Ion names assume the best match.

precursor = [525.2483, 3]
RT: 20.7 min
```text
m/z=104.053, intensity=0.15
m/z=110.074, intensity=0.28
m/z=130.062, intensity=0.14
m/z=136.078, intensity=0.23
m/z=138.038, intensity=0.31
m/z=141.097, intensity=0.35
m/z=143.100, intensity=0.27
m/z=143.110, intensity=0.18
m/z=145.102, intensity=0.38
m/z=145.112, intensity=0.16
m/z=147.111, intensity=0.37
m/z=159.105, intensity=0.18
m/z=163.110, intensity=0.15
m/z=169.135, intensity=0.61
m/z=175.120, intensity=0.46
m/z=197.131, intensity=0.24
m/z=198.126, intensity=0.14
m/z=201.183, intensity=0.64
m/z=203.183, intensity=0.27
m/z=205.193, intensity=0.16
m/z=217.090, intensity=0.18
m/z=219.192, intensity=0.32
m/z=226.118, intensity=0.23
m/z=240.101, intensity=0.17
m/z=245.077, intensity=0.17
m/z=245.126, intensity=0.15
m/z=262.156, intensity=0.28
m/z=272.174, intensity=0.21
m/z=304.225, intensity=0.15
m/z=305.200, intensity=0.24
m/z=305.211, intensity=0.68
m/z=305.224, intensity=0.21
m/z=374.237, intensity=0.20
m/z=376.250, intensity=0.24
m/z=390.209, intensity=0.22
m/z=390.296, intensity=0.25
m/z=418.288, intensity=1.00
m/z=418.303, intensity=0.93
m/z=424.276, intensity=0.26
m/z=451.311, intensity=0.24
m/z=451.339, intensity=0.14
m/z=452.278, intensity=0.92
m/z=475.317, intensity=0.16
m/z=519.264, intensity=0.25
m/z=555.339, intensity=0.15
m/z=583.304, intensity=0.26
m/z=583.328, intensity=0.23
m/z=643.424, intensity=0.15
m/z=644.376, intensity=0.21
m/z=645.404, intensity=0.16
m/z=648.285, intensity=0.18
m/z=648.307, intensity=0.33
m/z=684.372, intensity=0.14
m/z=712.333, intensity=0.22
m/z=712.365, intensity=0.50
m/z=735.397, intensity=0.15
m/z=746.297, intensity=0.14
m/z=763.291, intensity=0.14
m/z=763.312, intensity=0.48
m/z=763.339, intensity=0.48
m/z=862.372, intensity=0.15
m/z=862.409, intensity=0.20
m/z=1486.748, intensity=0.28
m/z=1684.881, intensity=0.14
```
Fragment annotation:
  175.120 y_1+ +R
  262.156 y_2+ +S
  390.209 y_3+ +Q
  648.285 y_5+ +EE
  763.312 y_6+ +D
  452.278 b_1+ +[iTRAQ8plex]-F
  583.328 b_2+ +M
  712.365 b_3+ +E
  245.126 y_2-NH3+
  746.297 y_6-NH3+
  684.372 a_3+
  104.053 imm(M)
  305.211 whole tag
First choice: [iTRAQ8plex]-FMEVDEEQSR
Match confidence: high, 99%
Mods: an iTRAQ 8-plex tag on the N-terminus
Chemical formula: C59[13C]7H104N17[15N]O24S
Calculated monoisotopic mass: 1572.7397 Da
Mass error: -10.5 ppm
Bonds covered: 8 of 9
Protein's organism: Arachis hypogaea
Precursor neutral mass: 1572.723 Da
Order not fixed by the main ion series: none

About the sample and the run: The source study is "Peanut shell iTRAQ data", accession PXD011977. Sample source (organism): Arachis hypogaea. Conditions of this sample: run type: fraction series; material: shell; extract: high-pH reversed-phase peptide fraction; itraq channels: mixed treatment conditions. enzyme=trypsin. Instrument for these spectra: TripleTOF 5600.